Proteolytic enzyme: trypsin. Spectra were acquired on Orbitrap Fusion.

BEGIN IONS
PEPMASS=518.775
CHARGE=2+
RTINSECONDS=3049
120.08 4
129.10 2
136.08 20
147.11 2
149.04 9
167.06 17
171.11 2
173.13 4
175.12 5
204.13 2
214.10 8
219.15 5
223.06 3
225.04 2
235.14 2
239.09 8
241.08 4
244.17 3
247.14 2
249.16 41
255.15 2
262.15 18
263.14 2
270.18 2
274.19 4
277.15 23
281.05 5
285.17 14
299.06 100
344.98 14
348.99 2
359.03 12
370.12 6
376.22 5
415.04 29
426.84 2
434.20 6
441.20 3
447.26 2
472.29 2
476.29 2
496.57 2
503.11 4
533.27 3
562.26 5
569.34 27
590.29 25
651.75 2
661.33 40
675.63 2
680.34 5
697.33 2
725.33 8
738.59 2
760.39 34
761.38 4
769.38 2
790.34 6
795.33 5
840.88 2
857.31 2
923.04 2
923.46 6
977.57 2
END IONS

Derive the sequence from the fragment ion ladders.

Precursor m/z = 518.775, charge = 2+, neutral mass = 1035.535 Da.

Start at 19.018 (water plus a proton) and follow the y series from the C-terminus:
y1 175.12: +156.10 = R
y2 262.15: +87.03 = S
y4 434.20: +172.05 = possibly D + G
y5 533.27: +99.07 = V
y6 590.29: +57.02 = G
y7 661.33: +71.04 = A
y8 760.39: +99.06 = V
y9 923.46: +163.07 = Y
What is left from the last y ion to MH+: 113.08 = L/I

b ladder from the N-terminus, baseline proton = 1.007:
b2 277.15: +276.14 = possibly L/I + Y
b3 376.22: +99.07 = V
b4 447.26: +71.04 = A

Reading, N- to C-terminus: LYVAGV(172.05 Da)SR (unresolved stretches are given as masses). L = Leu or Ile.

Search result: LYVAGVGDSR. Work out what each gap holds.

GD accounts for the 172.05 gap (calc. 172.048).
Its calculated mass is 1035.535 Da, and the precursor gives 1035.535.

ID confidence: 0.99
Identified fragments: 136.08 (imm(Y)), 175.12 (y1), 249.16 (a2), 262.15 (y2), 277.15 (b2), 376.22 (b3), 434.20 (y4), 447.26 (b4), 533.27 (y5), 590.29 (y6), 661.33 (y7), 760.39 (y8), 923.46 (y9)